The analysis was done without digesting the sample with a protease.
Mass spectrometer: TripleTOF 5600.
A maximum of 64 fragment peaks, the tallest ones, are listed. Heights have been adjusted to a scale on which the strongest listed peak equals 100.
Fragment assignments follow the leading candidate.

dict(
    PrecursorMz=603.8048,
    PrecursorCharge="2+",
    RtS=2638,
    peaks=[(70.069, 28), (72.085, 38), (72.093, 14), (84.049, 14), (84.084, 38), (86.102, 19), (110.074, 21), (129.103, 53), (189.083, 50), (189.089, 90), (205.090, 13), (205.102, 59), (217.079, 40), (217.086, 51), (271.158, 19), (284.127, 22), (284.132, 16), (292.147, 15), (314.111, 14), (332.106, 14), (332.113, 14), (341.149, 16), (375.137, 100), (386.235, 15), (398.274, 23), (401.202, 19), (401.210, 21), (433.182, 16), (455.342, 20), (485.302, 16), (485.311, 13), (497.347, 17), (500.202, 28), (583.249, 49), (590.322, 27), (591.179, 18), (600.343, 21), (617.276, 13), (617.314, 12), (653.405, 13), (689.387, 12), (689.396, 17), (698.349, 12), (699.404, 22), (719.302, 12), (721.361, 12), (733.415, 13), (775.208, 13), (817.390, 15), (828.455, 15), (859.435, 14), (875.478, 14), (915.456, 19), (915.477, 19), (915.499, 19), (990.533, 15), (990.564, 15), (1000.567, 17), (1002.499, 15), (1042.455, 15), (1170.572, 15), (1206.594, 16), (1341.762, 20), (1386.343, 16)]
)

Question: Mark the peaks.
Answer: 189.09 = a2, 217.08 = b2, 332.11 = b3, 500.20 = b5-H2O, 590.32 = y5, 617.28 = b6, 689.40 = y6, 875.48 = y8, 915.48 = b9, 990.53 = y9, 1002.50 = b10, 1206.59 = prec

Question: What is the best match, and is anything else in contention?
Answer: SEDSVVKAVSW
How sure: high

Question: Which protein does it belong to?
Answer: Centromere protein I (CENPI, Q92674), residues 140 to 150.

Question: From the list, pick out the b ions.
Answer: b2, b3, b6, b9 and b10.

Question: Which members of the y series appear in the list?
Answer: y5, y6, y8 and y9.